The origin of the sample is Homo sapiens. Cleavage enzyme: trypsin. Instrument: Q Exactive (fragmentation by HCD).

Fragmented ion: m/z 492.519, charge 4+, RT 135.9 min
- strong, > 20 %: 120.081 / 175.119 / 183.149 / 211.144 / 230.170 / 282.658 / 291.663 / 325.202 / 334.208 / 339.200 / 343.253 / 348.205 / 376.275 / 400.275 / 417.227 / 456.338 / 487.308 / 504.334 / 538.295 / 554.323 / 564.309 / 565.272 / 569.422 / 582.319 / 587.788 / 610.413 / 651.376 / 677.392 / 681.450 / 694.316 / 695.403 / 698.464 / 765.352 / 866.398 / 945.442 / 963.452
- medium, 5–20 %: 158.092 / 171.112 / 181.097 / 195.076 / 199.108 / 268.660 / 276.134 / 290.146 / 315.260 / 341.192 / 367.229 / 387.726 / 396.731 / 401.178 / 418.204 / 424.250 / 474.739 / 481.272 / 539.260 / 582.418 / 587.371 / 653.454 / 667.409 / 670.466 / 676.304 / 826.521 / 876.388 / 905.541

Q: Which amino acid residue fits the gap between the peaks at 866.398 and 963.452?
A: A residue mass of 97.053, that of proline (P), matches the observed gap of 97.054.

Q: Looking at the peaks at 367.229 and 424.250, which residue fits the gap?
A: The interval measures 57.021 and matches glycine (G), residue mass 57.021.

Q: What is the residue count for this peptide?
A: The peptide is 16 residues long.

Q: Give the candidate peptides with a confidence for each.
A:
#1 (tmt)-HGGTIPIVPTAEFQDR - confident

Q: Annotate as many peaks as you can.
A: y1 (175.12), y2 (290.15), y3 (418.20), y4 (565.27), y5 (694.32), y6 (765.35), y7 (866.40), y8 (963.45), b1 (367.23), b2 (424.25), b3 (481.27), b4 (582.32), b4²⁺ (291.66), b5 (695.40), b5²⁺ (348.21), b6²⁺ (396.73), b7 (905.54), y1-NH3 (158.09), y3-NH3 (401.18), y5-H2O (676.30), y8-H2O (945.44), b4-H2O (564.31), b4-H2O²⁺ (282.66), b5-H2O (677.39), b5-H2O²⁺ (339.20), b6-H2O²⁺ (387.73), a4 (554.32), a5 (667.41), internal PT-CO (171.11), internal PT-H2O (181.10), internal IP-CO (183.15), internal PT (199.11), internal IP (211.14), internal FQ (276.13), imm F (120.08), whole tag (230.17)

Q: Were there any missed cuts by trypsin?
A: No missed sites.